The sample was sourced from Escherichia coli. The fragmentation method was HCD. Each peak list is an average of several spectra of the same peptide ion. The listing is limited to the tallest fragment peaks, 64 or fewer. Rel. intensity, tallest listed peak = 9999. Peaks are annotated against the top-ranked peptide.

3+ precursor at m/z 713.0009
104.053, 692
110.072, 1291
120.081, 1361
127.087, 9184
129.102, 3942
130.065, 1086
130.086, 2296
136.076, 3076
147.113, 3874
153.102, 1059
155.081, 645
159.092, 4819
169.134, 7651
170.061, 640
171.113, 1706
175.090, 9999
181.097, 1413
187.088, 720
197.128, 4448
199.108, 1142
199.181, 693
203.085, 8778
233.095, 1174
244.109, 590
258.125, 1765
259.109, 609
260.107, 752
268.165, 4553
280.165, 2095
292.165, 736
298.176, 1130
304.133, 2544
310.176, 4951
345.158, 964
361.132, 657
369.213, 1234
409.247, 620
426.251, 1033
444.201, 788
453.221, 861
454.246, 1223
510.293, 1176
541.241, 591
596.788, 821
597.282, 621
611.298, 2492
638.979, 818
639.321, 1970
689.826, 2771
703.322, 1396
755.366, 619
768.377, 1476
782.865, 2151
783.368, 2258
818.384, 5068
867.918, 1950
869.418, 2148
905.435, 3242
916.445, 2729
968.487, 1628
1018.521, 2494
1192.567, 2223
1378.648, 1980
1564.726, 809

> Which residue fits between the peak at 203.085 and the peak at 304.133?
The peaks are 101.048 apart, matching threonine (T) with residue mass 101.048.

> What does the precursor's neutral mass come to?
2135.981 Da, found by subtracting 1.00728 from the m/z and multiplying the difference by 3.

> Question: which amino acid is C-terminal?
The residue is lysine (K).

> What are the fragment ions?
147.113 [y1 +K], 310.176 [y2 +Y], 409.247 [y3 +V], 510.293 [y4 +T], 768.377 [y6 +EE], 905.435 [y7 +H], 453.221 [y7^2], 1018.521 [y8 +L], 203.085 [b2 +AM], 304.133 [b3 +T], 129.102 [y1-H2O], 130.086 [y1-NH3], 292.165 [y2-H2O], 175.090 [a2], 268.165 [internal PVA], 280.165 [internal TPV-H2O], 298.176 [internal TPV], 369.213 [internal TPVA], 454.246 [internal PVAW], 104.053 [immonium M], 110.072 [immonium H], 136.076 [immonium Y], 159.092 [immonium W]

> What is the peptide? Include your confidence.
AMTPVAWW(no2)MLHEETVYK
Probability: 99%